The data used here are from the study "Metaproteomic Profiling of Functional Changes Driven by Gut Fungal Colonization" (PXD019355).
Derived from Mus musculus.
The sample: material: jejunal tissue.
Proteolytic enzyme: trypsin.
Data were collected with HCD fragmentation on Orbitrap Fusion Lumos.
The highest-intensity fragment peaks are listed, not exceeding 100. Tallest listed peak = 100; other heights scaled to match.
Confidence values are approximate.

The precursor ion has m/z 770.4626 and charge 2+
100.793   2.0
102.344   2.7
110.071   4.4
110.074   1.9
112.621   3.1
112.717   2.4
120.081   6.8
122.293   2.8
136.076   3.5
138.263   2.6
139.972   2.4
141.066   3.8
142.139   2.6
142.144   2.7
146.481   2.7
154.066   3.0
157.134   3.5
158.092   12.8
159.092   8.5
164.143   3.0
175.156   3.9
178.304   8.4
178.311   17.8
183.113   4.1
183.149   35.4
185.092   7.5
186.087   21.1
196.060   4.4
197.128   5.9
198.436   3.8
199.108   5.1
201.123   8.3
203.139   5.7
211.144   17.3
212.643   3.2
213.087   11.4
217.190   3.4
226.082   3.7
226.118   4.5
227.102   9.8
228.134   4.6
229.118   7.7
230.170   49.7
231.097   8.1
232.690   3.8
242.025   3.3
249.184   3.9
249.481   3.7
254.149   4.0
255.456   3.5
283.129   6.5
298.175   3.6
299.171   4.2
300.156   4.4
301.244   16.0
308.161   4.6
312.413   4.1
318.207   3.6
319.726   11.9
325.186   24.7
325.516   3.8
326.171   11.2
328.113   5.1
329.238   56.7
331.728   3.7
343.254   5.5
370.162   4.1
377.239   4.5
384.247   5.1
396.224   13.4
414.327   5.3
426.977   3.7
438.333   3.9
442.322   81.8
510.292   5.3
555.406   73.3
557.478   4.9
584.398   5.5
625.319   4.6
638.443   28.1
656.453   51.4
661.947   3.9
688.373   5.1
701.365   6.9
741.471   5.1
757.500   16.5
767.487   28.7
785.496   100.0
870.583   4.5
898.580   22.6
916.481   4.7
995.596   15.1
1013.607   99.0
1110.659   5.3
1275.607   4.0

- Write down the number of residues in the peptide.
  12 residues.

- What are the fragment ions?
  m/z 203.139: y2+ +AL
m/z 329.238: b1+ +(tmt)-V
m/z 442.322: b2+ +I
m/z 555.406: b3+ +I
m/z 656.453: b4+ +T
m/z 785.496: b5+ +E
m/z 898.580: b6+ +I
m/z 1013.607: b7+ +D
m/z 1110.659: b8+ +P
m/z 299.171: y3-H2O+
m/z 300.156: y3-NH3+
m/z 510.292: y5-NH3+
m/z 625.319: y6-NH3+
m/z 638.443: b4-H2O+
m/z 767.487: b5-H2O+
m/z 995.596: b7-H2O+
m/z 301.244: a1+
m/z 414.327: a2+
m/z 757.500: a5+
m/z 870.583: a6+
m/z 158.092: NA-CO internal
m/z 183.149: PI-CO internal
m/z 185.092: DP-CO internal
m/z 186.087: NA internal
m/z 201.123: ID-CO internal
m/z 211.144: PI internal
m/z 213.087: DP internal
m/z 228.134: IN internal
m/z 229.118: ID internal
m/z 231.097: TE internal
m/z 325.186: PIN internal
m/z 326.171: IDP internal
m/z 396.224: PINA internal
m/z 230.170: whole tag

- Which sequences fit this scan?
  (tmt)-VIITEIDPINAL, probability 99%

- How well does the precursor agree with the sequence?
  Error in ppm: -1.0 (calculated m/z 770.4634).

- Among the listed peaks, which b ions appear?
  b1, b2, b3, b4, b5, b6, b7 and b8.